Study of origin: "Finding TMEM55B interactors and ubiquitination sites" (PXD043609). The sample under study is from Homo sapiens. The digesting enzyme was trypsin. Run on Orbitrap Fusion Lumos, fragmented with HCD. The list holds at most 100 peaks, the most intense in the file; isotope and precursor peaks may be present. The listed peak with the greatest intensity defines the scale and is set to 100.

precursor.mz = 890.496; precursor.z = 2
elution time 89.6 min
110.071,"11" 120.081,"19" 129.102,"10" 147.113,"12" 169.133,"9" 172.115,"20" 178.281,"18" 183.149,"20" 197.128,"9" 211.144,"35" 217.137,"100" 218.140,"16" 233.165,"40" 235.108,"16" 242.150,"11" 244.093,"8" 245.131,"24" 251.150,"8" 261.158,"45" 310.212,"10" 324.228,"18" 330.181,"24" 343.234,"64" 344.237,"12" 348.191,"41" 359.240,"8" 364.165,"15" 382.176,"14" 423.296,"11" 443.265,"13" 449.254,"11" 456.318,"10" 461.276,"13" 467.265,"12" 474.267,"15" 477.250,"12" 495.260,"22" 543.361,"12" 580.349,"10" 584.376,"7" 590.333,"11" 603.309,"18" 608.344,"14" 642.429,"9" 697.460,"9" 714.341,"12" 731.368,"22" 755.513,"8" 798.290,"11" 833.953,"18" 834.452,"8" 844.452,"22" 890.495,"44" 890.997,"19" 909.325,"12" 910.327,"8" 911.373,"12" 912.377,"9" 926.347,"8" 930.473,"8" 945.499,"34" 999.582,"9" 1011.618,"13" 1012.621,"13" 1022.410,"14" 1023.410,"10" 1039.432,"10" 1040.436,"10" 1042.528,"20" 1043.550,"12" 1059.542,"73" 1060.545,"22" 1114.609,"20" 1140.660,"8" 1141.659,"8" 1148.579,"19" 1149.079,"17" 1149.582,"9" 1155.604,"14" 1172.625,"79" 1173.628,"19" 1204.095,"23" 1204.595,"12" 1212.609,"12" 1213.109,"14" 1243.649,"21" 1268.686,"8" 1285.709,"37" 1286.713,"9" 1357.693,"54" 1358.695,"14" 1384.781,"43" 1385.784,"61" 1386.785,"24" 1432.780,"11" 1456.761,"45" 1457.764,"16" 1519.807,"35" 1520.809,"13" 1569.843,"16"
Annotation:
359.24,y(3)+ +IAR
543.36,y(5)+ +AI
642.43,y(6)+ +V
755.51,y(7)+ +L
999.58,y(9)+ +DE
1114.61,y(10)+ +D
1243.65,y(11)+ +E
1357.69,y(12)+ +N
1456.76,y(13)+ +V
1569.84,y(14)+ +I
833.95,y(15)++ +P
211.14,b(2)+ +LP
324.23,b(3)+ +I
423.30,b(4)+ +V
183.15,a(2)+
890.50,precursor++
834.45,y(15)++ iso1
891.00,precursor++ iso1
1358.70,y(12)+ iso1
1457.76,y(13)+ iso1
Top candidate: LPIVNEDDELVAIIAR (99%)
PTMs: none | Elemental formula: C79H134N20O26 | Cleavages seen: 11 of 15 | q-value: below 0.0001 | Precursor neutral mass: 1778.977 Da | Order not shown by the fragments: D8-E9, A12-I13, I14-R16